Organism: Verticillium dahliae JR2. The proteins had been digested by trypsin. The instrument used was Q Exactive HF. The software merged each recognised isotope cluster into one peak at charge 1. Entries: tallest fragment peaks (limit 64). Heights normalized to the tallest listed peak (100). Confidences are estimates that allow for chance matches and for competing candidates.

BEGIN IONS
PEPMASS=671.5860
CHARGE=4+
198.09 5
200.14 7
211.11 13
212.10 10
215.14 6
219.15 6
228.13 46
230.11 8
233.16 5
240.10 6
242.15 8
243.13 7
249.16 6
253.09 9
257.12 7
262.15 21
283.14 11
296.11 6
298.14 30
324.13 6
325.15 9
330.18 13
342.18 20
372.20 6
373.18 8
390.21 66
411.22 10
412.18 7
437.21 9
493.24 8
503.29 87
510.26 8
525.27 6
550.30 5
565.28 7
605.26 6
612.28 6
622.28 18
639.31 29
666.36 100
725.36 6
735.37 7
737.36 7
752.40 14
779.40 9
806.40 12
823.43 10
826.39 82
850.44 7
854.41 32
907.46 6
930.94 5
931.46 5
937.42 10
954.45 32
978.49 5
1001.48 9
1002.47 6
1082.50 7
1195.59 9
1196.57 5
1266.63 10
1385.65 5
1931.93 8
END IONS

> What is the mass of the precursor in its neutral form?
In daltons, 2682.315, from (m/z − 1.00728) × 4.

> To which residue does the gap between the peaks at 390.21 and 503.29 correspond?
The separation is 113.08, consistent with leucine or isoleucine (L/I) at residue mass 113.08.

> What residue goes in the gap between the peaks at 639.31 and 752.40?
Observed difference: 113.09. Matching residue: leucine or isoleucine (L/I). Residue mass: 113.08.

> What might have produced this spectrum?
LNNPAEIATQIDHALQQC(+57.02)YIQSR
Certainty: 99%

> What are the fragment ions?
y5 (666.36) | y4 (503.29) | y6 (826.39) | y3 (390.21) | b2 (228.13) | y7 (954.45) | int PAE (298.14) | b6 (639.31) | y2 (262.15) | b3 (342.18) | b6-NH3 (622.28) | b7 (752.40) | b2-NH3 (211.11) | b8-NH3 (806.40) | int NPA (283.14) | int NP (212.10) | y10 (1266.63) | b8 (823.43) | int PAEI (411.22) | y7-NH3 (937.42) | y9 (1195.59) | int DH (253.09) | b3-NH3 (325.15) | int IDHA (437.21) | int QI (242.15) | y3-NH3 (373.18) | int TQ (230.11) | b5-NH3 (493.24) | y16 (1931.93) | b5 (510.26) | int EI (243.13) | b7-NH3 (735.37) | int QQ (257.12) | y8 (1082.50) | a2 (200.14) | int NPAE (412.18) | b9-NH3 (907.46) | int DHA (324.13) | y18(3+) (725.36) | int EI-CO (215.14) | y3-H2O (372.20)

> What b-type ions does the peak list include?
b2, b3, b5, b6, b7 and b8.

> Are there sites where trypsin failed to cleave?
None.

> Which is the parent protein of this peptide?
Pyruvate decarboxylase (BJF96_g10023, A0A2J8D0J1), residues 147 to 169.

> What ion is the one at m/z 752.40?
The peak at m/z 752.40 is b7: the first 7 residues (LNNPAEI), charge 1+.